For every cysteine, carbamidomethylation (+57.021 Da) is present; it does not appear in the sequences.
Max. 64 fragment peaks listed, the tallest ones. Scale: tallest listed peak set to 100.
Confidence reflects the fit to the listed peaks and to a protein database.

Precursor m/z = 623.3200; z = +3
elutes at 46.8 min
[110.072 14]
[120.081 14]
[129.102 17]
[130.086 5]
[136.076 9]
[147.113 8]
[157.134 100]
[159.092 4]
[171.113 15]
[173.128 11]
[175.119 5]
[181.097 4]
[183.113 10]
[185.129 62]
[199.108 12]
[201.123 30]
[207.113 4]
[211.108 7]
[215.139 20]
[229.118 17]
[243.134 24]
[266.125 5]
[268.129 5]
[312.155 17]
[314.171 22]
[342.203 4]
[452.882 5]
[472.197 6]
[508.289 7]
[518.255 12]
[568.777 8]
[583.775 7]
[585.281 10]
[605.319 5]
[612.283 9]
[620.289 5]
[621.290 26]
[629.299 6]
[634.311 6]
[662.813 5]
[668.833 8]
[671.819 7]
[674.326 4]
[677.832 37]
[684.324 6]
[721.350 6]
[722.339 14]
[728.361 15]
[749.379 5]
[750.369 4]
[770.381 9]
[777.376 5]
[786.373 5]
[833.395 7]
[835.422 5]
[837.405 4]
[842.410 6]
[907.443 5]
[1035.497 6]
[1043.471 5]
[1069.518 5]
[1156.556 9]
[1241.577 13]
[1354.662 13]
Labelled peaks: 585.281 (y(5)), 722.339 (y(6) +H), 835.422 (y(7) +L), 1069.518 (y(9) +SF), 1156.556 (y(10) +S), 629.299 (y(11)++ +T), 1354.662 (y(12) +P), 677.832 (y(12)++), 728.361 (y(13)++ +T), 842.410 (y(15)++ +EV), 185.129 (b(2) +AL), 314.171 (b(3) +E), 171.113 (y(2)-H2O), 668.833 (y(12)-H2O++), 157.134 (a(2)), 173.128 (int(VT-CO)), 181.097 (int(TP-H2O)), 183.113 (int(VT-H2O)), 199.108 (int(TP)), 201.123 (int(VT)), 211.108 (int(EV-H2O)), 215.139 (int(LE-CO)), 229.118 (int(EV)), 243.134 (int(LE)), 266.125 (int(HQ)), 342.203 (int(LEV)), 110.072 (imm. H), 120.081 (imm. F)
Peptide: ALEVTPTSSFLHHQMGL, almost certain
Modifications: none; Precursor mass error: +4.5 ppm; Backbone bonds with an ion: 10 of 16; From protein: Interferon-induced protein with tetratricopeptide repeats 5 (IFIT5, Q13325); Taxon: Homo sapiens; Measured neutral mass: 1866.938 Da

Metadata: The analysed material came from Homo sapiens. How were the ions fragmented? By HCD.